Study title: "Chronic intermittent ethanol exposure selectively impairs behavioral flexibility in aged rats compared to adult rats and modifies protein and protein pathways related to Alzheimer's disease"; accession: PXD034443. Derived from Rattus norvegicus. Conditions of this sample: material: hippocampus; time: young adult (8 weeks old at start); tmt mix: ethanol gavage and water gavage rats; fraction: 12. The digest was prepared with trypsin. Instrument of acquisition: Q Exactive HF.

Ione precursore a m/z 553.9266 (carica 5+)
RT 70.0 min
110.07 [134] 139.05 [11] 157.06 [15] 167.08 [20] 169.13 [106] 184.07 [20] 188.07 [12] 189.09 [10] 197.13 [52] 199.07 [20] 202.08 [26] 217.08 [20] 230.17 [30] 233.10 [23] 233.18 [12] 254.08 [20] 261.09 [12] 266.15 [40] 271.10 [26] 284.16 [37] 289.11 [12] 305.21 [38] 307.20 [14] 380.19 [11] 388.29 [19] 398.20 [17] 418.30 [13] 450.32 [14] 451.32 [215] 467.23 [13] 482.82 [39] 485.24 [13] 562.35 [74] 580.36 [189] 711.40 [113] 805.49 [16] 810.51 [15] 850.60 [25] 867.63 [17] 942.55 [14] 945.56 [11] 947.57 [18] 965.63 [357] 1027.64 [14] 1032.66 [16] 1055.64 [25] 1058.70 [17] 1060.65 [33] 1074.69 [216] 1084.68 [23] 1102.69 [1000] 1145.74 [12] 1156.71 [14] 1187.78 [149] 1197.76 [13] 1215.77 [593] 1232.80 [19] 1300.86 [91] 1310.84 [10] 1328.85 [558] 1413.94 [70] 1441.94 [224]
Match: (+304.21)-LK(+304.21)DHLLIPVSNSEMEK(+304.21)
Match confidence: 99%
PTMs: a TMTpro tag on the N-terminus, a TMTpro tag on K2 and a TMTpro tag on K16; Molecular formula: C105[13C]21H212N24[15N]6O35S; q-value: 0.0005; From protein: N(G),N(G)-dimethylarginine dimethylaminohydrolase 1 (Ddah1, O08557)
Annotation:
451.32	y(1)
580.36	y(2)
711.40	y(3)
418.30	b(1)
850.60	b(2)
965.63	b(3)
1102.69	b(4)
1215.77	b(5)
1328.85	b(6)
1441.94	b(7)
562.35	y(2)-H2O
1084.68	b(4)-H2O
1197.76	b(5)-H2O
1310.84	b(6)-H2O
1074.69	a(4)
1187.78	a(5)
1300.86	a(6)
1413.94	a(7)
169.13	int PV-CO
184.07	int SN-H2O
189.09	int SE-CO
197.13	int PV
199.07	int SE-H2O
202.08	int SN
217.08	int SE
233.10	int EM-CO
261.09	int EM
266.15	int PVS-H2O
271.10	int SNS-H2O
284.16	int PVS
289.11	int SNS
398.20	int PVSN
485.24	int PVSNS
110.07	immonium H
305.21	whole tag